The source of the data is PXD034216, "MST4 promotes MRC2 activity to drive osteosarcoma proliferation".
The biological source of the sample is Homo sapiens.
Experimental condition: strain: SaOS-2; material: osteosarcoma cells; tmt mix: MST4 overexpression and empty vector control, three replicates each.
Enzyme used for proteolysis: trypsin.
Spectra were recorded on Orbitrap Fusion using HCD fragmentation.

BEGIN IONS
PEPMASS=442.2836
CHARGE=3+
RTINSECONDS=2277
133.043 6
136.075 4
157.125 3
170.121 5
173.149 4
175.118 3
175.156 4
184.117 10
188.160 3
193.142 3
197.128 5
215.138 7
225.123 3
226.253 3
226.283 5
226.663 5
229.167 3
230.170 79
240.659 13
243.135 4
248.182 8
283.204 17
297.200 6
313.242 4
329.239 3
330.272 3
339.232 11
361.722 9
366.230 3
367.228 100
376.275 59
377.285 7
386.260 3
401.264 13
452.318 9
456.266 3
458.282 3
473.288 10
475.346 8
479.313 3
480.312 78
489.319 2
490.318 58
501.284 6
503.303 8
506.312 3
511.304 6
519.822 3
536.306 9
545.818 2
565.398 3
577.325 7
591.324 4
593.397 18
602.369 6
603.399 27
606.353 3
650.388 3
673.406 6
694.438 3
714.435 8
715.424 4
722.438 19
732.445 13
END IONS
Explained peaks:
  376.275 y1 +K[+229.1629]
  490.318 y2 +N
  603.399 y3 +L
  732.445 y4 +E
  367.228 b1 +[+229.1629]-H
  184.117 b1++
  480.312 b2 +L
  240.659 b2++
  593.397 b3 +L
  297.200 b3++
  722.438 b4 +E
  361.722 b4++
  473.288 y2-NH3
  714.435 y4-H2O
  715.424 y4-NH3
  339.232 a1
  452.318 a2
  565.398 a3
  694.438 a4
  215.138 internal LE-CO
  225.123 internal LE-H2O
  243.135 internal LE
  230.170 cleaved tag
Candidate: [+229.1629]-HLLELNK[+229.1629] [very strong]
Chemical formula: C55[13C]8H107N13[15N]2O15
Calculated monoisotopic mass: 1323.8280 Da
Precursor error: +0.7 ppm
Matched intensity: 73%
Bonds covered: 6 of 6
Source protein: Centromere protein H (CENPH, Q9H3R5)
Species: Homo sapiens
Neutral mass: 1323.829 Da
Residues the ladder does not order: none